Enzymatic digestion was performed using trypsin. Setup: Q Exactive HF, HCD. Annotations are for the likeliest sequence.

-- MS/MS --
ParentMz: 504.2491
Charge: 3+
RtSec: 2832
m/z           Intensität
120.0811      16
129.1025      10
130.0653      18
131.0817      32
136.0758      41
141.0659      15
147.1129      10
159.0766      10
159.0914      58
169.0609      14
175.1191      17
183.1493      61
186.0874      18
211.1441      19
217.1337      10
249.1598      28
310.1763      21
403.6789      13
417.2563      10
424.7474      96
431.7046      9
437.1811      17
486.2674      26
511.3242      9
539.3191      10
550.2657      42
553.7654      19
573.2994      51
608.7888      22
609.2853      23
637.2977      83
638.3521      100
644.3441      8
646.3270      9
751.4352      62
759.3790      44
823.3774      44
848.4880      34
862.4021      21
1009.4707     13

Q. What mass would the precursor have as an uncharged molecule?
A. The m/z less the proton mass (1.00728), all multiplied by 3, is 1509.725 Da.

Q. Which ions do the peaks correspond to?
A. 175.1191 y1 +R | 417.2563 y3 +KN | 646.3270 y5 +ND | 862.4021 y7 +SE | 431.7046 y7^2 | 1009.4707 y8 +F | 553.7654 y9^2 +P | 608.7888 y10-H2O^2 | 609.2853 y10-NH3^2 | 249.1598 a2 | 120.0811 immonium F | 136.0758 immonium Y

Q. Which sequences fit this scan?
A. YIQPFSENDKNR - 99%

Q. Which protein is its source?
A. Major outer membrane protein OmpA (PBR_1963, D8DWD3), residues 355 to 366.

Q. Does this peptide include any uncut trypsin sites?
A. missed=1; after K10.